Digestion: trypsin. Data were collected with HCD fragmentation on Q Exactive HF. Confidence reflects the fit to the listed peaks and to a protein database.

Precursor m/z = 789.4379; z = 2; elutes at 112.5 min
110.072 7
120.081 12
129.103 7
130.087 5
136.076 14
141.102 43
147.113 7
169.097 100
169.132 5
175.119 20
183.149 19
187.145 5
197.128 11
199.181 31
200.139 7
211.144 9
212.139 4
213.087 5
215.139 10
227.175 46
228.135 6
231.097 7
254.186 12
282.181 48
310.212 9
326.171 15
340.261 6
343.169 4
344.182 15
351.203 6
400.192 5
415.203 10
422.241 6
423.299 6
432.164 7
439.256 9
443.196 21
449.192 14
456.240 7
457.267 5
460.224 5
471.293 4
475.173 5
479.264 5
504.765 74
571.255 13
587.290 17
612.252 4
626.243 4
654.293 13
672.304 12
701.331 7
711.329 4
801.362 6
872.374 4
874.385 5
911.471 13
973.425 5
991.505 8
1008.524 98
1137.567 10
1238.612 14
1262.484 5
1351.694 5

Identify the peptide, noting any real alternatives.
LLLTEPPLNPNSNR - 99%

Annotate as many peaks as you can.
y9	1008.524
y9²⁺	504.765
b2	227.175
a2	199.181
y1	175.119
y5	587.290
LTE internal	344.182
LTE-H2O internal	326.171
y11	1238.612
y8	911.471
y10	1137.567
y9-NH3	991.505
y8²⁺	456.240
y6	701.331
b3	340.261
b4-H2O	423.299
PPLN internal	422.241
LLTE internal	457.267
y12	1351.694

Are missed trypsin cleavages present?
The peptide contains none.